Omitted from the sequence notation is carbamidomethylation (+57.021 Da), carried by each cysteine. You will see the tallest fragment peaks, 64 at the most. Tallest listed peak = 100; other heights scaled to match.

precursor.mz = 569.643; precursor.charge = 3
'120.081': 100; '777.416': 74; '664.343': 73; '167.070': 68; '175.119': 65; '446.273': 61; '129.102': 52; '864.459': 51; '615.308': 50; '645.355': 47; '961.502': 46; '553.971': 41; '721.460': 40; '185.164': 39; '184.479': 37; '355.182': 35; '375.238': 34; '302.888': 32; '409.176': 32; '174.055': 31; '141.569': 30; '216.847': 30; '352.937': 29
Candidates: {"ELKDFLPSLW(diox)ASIR": "90%"}
Modified residues: dioxidation on W10
Chemical formula: C79H123N19O23
Matched intensity: 50%
Cleavages seen: 7 of 13
Protein's organism: Mus musculus
Order not fixed by the main ion series: E1-L6, S12-I13
Peak labels: 175.12 y1, 375.24 y3, 446.27 y4, 664.34 y5, 777.42 y6, 864.46 y7, 961.50 y8, 615.31 b5-H2O, 120.08 imm F

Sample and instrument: The sample analysed here came from Mus musculus. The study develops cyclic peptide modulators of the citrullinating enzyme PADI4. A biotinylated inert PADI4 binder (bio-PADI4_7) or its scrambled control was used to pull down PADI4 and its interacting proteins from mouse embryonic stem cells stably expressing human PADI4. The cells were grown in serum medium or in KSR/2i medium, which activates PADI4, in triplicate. Experimental condition: strain: E14 mouse embryonic stem cells; material: cell lysate; genotype: stable expression of human PADI4; extract: cyclic peptide pull-down. Proteins were proteolysed with trypsin. Run on Q Exactive, fragmented with HCD.